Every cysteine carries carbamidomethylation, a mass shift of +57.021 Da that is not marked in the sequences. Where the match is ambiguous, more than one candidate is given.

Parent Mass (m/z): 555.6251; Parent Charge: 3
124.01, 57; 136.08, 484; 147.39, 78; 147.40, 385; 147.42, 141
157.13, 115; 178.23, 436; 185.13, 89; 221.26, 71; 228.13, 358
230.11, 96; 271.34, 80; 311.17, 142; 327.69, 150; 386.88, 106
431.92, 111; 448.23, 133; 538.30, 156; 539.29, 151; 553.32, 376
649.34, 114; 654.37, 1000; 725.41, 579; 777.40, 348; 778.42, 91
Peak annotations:
- 553.32: y(5)
- 654.37: y(6)
- 327.69: y(6)²⁺
- 725.41: y(7)
- 185.13: b(2)
- 649.34: b(6)
- 777.40: b(7)
- 157.13: a(2)
- 230.11: internal ATG
- 136.08: Imm-Y
Ranked matches:
* ALAHQQQYATGAHLR (90%)
PTMs: none
Formula: C72H113N25O21
Mass error: -0.5 ppm
Bonds covered: 6 of 14
Source protein: Uncharacterized protein LOC113496173 isoform X1 (LOC113496173, A0A7E5VRZ5)
Position in protein: 529-543
Protein's organism: Trichoplusia ni
Observed mass: 1663.853 Da
Order taken from the database: A1-L2, A3-Q6, G11-R15

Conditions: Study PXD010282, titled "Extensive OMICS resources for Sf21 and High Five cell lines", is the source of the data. Organisms in this study: Spodoptera frugiperda and Trichoplusia ni. Recorded for this sample: strain: High Five; material: cells; extract: tryptic peptides, high pH reversed-phase prefractionated; method: MaxQuant Andromeda peak list, HCD FTMS. The digestion used trypsin. Multiply charged fragments may be listed at their singly charged m/z, since the data were charge-deconvoluted.